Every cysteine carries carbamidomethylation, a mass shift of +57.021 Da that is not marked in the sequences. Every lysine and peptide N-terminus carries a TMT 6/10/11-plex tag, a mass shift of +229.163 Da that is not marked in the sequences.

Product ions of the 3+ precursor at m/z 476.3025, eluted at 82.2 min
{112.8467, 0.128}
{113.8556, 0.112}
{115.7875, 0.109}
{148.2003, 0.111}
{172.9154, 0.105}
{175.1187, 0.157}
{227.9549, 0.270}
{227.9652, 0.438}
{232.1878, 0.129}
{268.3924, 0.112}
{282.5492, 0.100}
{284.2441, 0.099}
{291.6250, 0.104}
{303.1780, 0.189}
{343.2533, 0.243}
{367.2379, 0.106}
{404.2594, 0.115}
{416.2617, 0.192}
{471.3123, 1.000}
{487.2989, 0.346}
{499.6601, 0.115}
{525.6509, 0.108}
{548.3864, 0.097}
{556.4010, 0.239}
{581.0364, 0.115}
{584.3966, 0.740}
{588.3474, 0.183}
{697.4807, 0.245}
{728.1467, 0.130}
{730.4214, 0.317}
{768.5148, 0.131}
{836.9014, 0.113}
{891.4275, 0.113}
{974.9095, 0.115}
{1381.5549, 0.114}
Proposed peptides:
#1 LQIIAATALAGR | 0.99
PTMs: only the fixed ones
Elemental formula: C61[13C]4H116N17[15N]O17
Calculated monoisotopic mass: 1425.8870 Da
Precursor mass error: -1.0 ppm
Intensity explained: 57%
Bonds covered: 10 of 11
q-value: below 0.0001
Taxon: Drosophila melanogaster
Neutral mass: 1425.886 Da
Residues the ladder does not order: A10-G11
Annotation: 175.1187 (y1); 303.1780 (y3); 343.2533 (b1); 416.2617 (y4); 471.3123 (b2); 487.2989 (y5); 556.4010 (a3); 584.3966 (b3); 588.3474 (y6); 697.4807 (b4); 730.4214 (y8); 768.5148 (b5)

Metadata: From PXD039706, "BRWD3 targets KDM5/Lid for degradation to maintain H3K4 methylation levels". Sample organism: Drosophila melanogaster. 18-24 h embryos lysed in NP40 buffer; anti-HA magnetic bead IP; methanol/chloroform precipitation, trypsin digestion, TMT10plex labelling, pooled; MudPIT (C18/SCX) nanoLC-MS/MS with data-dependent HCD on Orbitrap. Sample conditions: material: embryos; time: 18-24 h after egg laying; extract: anti-HA immunoprecipitation; mixed conditions: BRWD3-HA IP and Oregon-R control IP, 3 replicates each. Proteins were digested with trypsin. Mass spectrometer Orbitrap Fusion, fragmentation HCD.